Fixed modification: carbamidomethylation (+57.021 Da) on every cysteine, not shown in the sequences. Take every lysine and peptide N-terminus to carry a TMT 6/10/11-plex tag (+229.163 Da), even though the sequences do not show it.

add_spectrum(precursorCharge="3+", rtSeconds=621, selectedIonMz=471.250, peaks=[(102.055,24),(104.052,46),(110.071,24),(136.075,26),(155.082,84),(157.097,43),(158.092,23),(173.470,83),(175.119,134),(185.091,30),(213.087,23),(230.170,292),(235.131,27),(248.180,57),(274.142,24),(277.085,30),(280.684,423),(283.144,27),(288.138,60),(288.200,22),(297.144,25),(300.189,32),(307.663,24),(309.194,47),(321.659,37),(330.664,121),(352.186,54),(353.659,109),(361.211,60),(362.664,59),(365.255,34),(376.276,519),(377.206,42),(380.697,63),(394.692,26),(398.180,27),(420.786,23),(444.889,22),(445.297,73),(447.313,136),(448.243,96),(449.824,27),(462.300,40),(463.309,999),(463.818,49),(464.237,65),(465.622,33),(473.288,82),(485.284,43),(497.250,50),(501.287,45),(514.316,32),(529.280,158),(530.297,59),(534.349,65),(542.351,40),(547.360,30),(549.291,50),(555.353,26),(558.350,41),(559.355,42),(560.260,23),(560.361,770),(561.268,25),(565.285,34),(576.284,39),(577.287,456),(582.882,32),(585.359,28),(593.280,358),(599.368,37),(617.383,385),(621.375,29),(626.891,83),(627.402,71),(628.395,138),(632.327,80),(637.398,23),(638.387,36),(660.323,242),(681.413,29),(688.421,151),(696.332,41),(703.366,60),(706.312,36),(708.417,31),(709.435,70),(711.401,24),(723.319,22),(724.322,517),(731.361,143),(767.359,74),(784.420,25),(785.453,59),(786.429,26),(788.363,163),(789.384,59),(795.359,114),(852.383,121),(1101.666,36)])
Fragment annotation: y1 = 376.28 | y2 = 463.31 | y3 = 560.36 | y3²⁺ = 280.68 | y4 = 617.38 | y4²⁺ = 309.19 | y5 = 688.42 | b1 = 377.21 | b2 = 464.24 | b3 = 593.28 | b4 = 724.32 | b5 = 795.36 | b6 = 852.38 | y2-H2O = 445.30 | y3-H2O = 542.35 | y4-H2O = 599.37 | y4-H2O²⁺ = 300.19 | b3-CH4SO = 529.28 | b4-CH4SO = 660.32 | b4-H2O = 706.31 | b5-CH4SO = 731.36 | a3 = 565.29 | a4 = 696.33 | a5 = 767.36 | int. GP = 155.08 | int. PS-CO = 157.10 | int. PS = 185.09 | immonium E = 102.06 | immonium M = 104.05 | whole tag = 230.17
Likeliest peptide: M[Oxidation]SEMAGPSK (80%) or MSEM[Oxidation]AGPSK (15%)
Observed mass: 1410.728 Da

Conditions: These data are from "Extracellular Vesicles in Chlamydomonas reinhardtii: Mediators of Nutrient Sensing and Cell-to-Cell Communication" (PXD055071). The origin of the sample is Chlamydomonas reinhardtii. Conditions of this sample: material: extracellular vesicles from culture medium. enzyme=trypsin. The fragmentation method was HCD, and the measurements were made on Orbitrap Fusion.